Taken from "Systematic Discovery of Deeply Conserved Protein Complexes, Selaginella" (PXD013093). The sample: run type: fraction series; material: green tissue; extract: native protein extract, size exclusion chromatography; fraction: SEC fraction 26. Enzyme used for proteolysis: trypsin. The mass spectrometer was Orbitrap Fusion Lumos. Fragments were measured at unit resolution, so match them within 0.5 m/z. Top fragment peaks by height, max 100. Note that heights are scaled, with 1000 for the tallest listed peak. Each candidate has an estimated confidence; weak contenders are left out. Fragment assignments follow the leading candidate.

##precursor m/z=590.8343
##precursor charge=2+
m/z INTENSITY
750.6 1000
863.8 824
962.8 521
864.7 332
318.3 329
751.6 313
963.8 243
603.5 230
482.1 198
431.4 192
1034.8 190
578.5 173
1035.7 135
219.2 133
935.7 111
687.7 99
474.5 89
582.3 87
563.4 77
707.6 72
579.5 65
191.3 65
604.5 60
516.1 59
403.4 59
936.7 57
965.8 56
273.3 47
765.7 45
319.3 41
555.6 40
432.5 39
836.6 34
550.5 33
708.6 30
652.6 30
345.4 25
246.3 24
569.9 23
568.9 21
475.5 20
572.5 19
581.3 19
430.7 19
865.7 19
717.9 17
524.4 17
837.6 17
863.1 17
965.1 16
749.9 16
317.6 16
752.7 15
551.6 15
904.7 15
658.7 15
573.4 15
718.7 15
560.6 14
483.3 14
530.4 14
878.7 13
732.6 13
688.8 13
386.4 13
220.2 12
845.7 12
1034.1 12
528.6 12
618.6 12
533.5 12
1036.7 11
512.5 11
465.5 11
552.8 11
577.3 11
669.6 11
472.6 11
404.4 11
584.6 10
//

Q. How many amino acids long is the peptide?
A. It has 10 residues.

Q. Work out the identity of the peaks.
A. 246.3: y2 | 345.4: y3 | 474.5: y4 | 603.5: y5 | 750.6: y6 | 863.8: y7 | 962.8: y8 | 482.1: y8++ | 555.6: y9++ | 219.2: b2 | 318.3: b3 | 431.4: b4 | 578.5: b5 | 707.6: b6 | 836.6: b7 | 935.7: b8 | 1034.8: b9 | 191.3: a2 | 403.4: a4 | 550.5: a5 | 582.3: p-H2O++ | 475.5: y4 iso1 | 579.5: b5 iso1 | 604.5: y5 iso1 | 708.6: b6 iso1 | 751.6: y6 iso1 | 837.6: b7 iso1 | 864.7: y7 iso1 | 936.7: b8 iso1 | 963.8: y8 iso1 | 1035.7: b9 iso1

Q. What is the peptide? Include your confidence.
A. AFVLFEEVVK (very high)

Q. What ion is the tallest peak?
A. m/z 750.6, ion y6, the last 6 residues (FEEVVK), charge 1+.

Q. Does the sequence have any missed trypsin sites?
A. No.

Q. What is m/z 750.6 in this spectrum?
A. The signal at m/z 750.6 corresponds to y6, namely the last 6 residues (FEEVVK), charge 1+.